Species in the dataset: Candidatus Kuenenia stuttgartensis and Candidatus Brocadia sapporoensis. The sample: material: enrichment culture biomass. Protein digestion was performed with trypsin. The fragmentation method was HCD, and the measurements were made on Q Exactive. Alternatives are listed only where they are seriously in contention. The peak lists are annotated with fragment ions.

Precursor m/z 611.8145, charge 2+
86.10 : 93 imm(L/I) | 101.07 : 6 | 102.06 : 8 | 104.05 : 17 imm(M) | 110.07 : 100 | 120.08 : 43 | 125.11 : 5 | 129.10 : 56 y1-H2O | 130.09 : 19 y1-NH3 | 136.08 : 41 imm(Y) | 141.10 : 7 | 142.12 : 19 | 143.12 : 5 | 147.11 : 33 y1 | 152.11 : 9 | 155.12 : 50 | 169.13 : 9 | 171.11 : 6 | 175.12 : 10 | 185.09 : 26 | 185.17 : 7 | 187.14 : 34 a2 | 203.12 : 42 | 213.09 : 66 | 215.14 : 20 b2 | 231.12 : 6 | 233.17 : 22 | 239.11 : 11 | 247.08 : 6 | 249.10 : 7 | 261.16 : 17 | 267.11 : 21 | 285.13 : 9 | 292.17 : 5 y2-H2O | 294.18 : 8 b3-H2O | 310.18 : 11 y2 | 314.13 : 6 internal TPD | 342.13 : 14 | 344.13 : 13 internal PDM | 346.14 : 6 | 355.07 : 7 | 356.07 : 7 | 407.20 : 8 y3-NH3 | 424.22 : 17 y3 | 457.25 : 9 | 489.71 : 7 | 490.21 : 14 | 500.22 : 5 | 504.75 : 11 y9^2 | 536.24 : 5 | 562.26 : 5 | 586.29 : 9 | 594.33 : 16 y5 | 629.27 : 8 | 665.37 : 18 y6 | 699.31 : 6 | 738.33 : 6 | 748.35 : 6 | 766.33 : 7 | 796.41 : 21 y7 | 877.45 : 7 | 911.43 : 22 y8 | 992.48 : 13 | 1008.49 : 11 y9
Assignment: LTPDMAGINYK (0.99)
Explained intensity: 42% | Cleavages seen: 8 of 10 | Neutral mass: 1221.614 Da | Residues the ladder does not order: L1-T2, G7-I8
Looks chimeric with: VMDYKEYFK, 2+, precursor 611.80. Ions: 231.12 [b2], 346.14 [b3], 457.25 [y3], 586.29 [y4], 877.45 [y6], 992.48 [y7]